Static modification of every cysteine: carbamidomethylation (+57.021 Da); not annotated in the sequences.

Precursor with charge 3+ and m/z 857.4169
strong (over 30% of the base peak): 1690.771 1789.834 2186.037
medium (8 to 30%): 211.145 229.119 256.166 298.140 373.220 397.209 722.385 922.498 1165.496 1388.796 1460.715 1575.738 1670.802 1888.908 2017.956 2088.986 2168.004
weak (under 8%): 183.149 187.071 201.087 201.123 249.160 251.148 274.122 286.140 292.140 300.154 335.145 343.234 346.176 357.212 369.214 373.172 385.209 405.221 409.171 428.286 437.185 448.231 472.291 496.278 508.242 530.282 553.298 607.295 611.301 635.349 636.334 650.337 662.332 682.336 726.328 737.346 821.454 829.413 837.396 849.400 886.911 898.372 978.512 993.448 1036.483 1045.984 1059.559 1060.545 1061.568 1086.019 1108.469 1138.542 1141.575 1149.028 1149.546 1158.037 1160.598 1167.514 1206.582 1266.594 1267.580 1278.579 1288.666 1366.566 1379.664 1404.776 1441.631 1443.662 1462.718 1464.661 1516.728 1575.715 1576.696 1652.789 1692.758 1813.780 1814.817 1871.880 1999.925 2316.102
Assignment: GVVEPAEVVDN[Deamidated]GDQTHTVSYVPTR [firm]
Modifications: deamidation on N11
Error: -0.3 ppm
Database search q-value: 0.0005
Protein match: Filamin-A isoform X1 (flna, A0A8M3AYA1)
Position in protein: 1402-1425
Explained peaks: 201.087 (int. AE), 201.123 (int. TV), 229.119 (int. VE), 256.166 (b3), 298.140 (int. EPA), 300.154 (int. AEV), 357.212 (a4), 373.220 (y3), 385.209 (b4), 397.209 (int. VEPA), 472.291 (y4), 496.278 (int. PAEVV), 530.282 (y9++), 553.298 (b6), 611.301 (int. PAEVVD), 635.349 (y5), 682.336 (b7), 722.385 (y6), 821.454 (y7), 886.911 (y16-NH3++), 922.498 (y8), 1036.483 (y19-NH3++), 1059.559 (y9), 1149.028 (y21-H2O++), 1149.546 (b12-H2O), 1158.037 (y21++), 1160.598 (y10), 1288.666 (y11), 1460.715 (y13), 1575.738 (y14), 1690.771 (y15), 1789.834 (y16), 1871.880 (y17-NH3), 1888.908 (y17), 1999.925 (y18-H2O), 2017.956 (y18), 2088.986 (y19), 2168.004 (y20-H2O), 2186.037 (y20)

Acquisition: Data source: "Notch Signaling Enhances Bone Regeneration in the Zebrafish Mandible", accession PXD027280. The sample analysed here came from Danio rerio. Homogenized mandible tissue protein (200 µg) digested by FASP with LysC and trypsin, C18 desalted; nanoUPLC 180 min reversed-phase gradient on Q Exactive HF, positive ESI, Top15 data-dependent HCD. The sample: material: regenerating mandible tissue. The digesting enzyme was trypsin. Instrument of acquisition: Q Exactive HF. Fragment m/z values are singly charged equivalents where a charge could be assigned, and as recorded otherwise.